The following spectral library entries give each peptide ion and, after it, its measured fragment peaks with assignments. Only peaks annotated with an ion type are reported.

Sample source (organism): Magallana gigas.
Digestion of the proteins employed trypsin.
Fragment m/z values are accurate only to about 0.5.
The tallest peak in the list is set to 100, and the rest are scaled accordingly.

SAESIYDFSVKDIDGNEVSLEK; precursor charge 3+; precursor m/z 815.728
• 470.2 [6] "b5-H2O"
• 671.9 [11] "b12(2+)"
• 728.6 [5] "b13(2+)"
• 763.3 [7] "y20(3+)"
• 785.7 [7] "b14(2+)"
• 840.7 [5] "y15(2+)"
• 875.4 [12] "y8"
• 898.1 [18] "y16(2+)"
• 979.7 [100] "y17(2+)"
• 985.8 [9] "b18(2+)"
• 990.5 [21] "y9"
• 991.5 [11] "y9 iso1"
• 1029.1 [5] "b19(2+)"
• 1036.2 [15] "y18(2+)"
• 1079.8 [34] "y19(2+)"
• 1144.3 [20] "y20(2+)"
• 1150.1 [14] "b21(2+)"
Posterior probability: 99%